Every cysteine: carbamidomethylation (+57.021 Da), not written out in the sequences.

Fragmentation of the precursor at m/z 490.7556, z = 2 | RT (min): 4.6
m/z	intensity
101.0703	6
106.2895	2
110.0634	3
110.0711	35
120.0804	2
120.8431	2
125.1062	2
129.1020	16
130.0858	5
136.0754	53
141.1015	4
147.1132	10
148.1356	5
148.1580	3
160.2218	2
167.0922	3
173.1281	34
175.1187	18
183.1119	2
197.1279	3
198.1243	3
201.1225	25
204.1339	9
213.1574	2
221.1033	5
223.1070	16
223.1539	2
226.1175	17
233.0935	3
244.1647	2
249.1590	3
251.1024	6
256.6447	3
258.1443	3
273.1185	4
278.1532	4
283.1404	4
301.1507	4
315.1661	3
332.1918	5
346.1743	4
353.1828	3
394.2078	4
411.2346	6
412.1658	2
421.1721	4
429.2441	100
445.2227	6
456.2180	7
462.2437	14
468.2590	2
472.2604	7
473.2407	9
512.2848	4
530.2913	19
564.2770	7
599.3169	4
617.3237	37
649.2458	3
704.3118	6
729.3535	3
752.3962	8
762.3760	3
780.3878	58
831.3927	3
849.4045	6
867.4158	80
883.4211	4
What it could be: {"ISYSTPQGK": "very strong, 99%"}
Mods: none; Molecular formula: C43H69N11O15; Theoretical neutral mass: 979.4975 Da; Precursor mass error: -0.8 ppm; Explained intensity: 73%; Bond coverage: 8 of 8; Measured neutral mass: 979.497 Da; Order not shown by the fragments: none
Fragment matches:
147.1132 → y(1)
204.1339 → y(2)
332.1918 → y(3)
429.2441 → y(4)
530.2913 → y(5)
617.3237 → y(6)
780.3878 → y(7)
867.4158 → y(8)
201.1225 → b(2)
129.1020 → y(1)-H2O
130.0858 → y(1)-NH3
315.1661 → y(3)-NH3
411.2346 → y(4)-H2O
512.2848 → y(5)-H2O
256.6447 → y(5)-H2O++
599.3169 → y(6)-H2O
762.3760 → y(7)-H2O
849.4045 → y(8)-H2O
183.1119 → b(2)-H2O
346.1743 → b(3)-H2O
173.1281 → a(2)
198.1243 → internal PQ-CO
223.1070 → internal SY-CO
226.1175 → internal PQ
233.0935 → internal SY-H2O
251.1024 → internal SY
283.1404 → internal PQG
101.0703 → Q immonium
136.0754 → Y immonium

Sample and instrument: The proteins were cleaved with trypsin. These spectra were measured on Orbitrap Fusion Lumos.